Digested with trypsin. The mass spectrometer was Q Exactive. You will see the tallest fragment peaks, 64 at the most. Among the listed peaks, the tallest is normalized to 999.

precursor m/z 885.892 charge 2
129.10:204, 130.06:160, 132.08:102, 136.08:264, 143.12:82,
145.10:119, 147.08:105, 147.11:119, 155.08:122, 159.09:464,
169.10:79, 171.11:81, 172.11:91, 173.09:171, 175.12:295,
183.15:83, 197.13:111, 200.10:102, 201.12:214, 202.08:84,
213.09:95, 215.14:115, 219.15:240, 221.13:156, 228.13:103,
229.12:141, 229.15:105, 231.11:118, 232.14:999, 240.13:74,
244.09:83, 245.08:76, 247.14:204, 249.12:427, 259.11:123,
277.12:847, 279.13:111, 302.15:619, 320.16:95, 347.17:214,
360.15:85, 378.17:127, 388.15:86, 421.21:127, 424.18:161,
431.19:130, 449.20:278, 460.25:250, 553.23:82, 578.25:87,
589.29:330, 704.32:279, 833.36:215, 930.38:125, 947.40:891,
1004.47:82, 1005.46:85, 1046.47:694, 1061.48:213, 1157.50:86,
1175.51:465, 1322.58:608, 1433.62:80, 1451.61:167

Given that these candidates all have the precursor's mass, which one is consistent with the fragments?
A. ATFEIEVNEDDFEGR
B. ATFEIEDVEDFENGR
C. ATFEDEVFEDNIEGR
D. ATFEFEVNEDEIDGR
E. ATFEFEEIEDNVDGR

ATFEFEVNEDEIDGR (D). Compare the matched b and y ions: 7 for A, 7 for B, 7 for C, 14 for D and 10 for E.

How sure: confident
Labelled peaks:
a2	145.10
b2-H2O	155.08
b2	173.09
y1	175.12
int(EV-CO)	201.12
int(TF-CO)	221.13
int(EV)	229.12
int(TF-H2O)	231.11
y2	232.14
int(NE)	244.09
int(ED)	245.08
int(TF)	249.12
int(FE-H2O)	259.11
int(FE)	277.12
b3-H2O	302.15
b3	320.16
y3	347.17
int(TFE-H2O)	360.15
int(TFE)	378.17
a4	421.21
int(FEF)	424.18
b4-H2O	431.19
b4	449.20
y4	460.25
int(FEFE)	553.23
y5	589.29
y6	704.32
y7	833.36
y8-NH3	930.38
y8	947.40
y9	1046.47
y10-H2O	1157.50
y10	1175.51
y11	1322.58
y12-H2O	1433.62